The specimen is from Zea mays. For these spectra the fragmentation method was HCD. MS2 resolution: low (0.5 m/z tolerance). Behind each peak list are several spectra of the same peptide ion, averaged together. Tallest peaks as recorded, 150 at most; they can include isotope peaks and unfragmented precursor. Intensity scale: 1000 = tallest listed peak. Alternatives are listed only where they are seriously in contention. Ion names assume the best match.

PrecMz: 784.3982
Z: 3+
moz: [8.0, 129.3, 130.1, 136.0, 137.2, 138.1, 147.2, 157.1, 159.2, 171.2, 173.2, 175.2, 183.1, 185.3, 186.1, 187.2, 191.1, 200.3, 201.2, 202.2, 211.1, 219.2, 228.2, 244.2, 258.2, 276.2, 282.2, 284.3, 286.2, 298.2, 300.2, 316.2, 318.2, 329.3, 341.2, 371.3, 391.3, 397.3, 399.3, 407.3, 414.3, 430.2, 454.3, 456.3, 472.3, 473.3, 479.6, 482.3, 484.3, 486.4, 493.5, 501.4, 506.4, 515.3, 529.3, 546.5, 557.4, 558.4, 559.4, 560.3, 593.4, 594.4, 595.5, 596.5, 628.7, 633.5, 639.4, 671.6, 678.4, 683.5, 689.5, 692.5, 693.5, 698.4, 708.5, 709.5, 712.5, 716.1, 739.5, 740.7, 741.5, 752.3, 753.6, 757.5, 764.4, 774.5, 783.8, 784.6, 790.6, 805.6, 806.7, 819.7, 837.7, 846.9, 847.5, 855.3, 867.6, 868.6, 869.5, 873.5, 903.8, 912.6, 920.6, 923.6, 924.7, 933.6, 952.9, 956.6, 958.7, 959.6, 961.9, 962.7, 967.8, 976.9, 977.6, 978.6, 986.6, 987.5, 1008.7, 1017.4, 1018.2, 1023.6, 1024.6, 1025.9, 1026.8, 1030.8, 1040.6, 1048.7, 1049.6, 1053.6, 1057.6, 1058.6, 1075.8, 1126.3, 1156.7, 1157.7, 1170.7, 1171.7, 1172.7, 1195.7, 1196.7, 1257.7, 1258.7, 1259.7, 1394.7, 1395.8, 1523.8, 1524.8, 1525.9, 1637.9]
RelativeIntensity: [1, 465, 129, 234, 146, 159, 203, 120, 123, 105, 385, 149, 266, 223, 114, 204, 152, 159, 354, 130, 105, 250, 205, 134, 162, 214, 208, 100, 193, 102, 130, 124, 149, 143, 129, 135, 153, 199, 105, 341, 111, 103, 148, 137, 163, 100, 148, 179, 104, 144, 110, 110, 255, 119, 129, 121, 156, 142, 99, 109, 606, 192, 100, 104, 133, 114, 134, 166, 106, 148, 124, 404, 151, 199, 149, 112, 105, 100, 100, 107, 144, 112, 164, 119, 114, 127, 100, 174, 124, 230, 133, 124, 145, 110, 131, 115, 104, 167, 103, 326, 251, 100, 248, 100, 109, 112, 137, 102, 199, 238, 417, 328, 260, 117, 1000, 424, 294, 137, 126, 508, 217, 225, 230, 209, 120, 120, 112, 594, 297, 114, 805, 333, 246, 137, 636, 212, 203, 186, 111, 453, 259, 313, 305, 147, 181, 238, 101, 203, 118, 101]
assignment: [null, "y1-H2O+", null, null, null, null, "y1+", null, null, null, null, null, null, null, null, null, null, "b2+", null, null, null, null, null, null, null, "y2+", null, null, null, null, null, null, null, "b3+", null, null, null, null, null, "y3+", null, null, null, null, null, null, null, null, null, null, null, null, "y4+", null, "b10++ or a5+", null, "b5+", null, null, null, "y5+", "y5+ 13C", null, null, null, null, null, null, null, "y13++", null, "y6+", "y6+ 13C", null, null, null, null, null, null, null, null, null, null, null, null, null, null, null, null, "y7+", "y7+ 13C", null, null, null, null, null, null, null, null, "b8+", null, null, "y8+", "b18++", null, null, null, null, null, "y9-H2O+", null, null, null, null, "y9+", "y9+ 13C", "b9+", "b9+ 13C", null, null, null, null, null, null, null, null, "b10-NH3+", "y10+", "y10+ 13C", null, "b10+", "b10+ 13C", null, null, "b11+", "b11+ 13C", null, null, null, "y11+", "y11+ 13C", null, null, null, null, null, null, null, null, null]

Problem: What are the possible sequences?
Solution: AKEEVNSDLAVFAGDLVSVMEK (very strong, 99%)

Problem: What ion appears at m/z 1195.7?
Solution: The identity of the m/z 1195.7 peak is y11+: the last 11 residues (FAGDLVSVMEK), charge 1+.